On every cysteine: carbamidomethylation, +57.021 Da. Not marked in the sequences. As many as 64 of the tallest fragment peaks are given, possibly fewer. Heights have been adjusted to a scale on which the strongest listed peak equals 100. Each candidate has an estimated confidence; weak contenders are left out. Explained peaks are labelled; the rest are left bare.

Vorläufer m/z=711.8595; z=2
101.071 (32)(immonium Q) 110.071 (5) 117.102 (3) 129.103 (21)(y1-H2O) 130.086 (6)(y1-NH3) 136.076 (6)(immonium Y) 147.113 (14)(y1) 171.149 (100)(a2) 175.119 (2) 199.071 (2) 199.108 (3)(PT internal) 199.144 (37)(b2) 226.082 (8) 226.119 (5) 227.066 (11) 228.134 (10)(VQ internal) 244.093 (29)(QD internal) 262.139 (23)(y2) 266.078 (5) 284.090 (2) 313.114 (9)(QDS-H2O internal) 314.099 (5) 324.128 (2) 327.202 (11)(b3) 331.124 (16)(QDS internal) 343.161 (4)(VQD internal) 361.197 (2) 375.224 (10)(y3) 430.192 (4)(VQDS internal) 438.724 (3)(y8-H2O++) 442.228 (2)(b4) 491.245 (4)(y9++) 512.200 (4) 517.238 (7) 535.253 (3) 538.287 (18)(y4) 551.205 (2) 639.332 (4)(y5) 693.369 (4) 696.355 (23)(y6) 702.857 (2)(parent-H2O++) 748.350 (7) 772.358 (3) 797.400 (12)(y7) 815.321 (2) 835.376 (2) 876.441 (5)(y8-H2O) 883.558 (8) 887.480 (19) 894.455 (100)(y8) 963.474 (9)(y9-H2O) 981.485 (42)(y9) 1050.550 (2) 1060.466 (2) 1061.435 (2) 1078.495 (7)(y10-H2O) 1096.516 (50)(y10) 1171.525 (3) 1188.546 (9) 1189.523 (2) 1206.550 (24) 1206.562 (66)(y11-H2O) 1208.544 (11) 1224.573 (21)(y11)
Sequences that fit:
#1 VVQDSPTGTYLDK [confident, 99%]
Formula: C62H99N15O23; Calculated monoisotopic mass: 1421.7038 Da; Share of listed intensity explained: 80%; Cleavages seen: 11 of 12; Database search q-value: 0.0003; Measured neutral mass: 1421.704 Da; Order not fixed by the main ion series: none

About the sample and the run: This sample is of Nematostella vectensis origin. Protein cleavage by trypsin. Run on Q Exactive. Charge deconvolution was applied to those fragments whose charge was readable.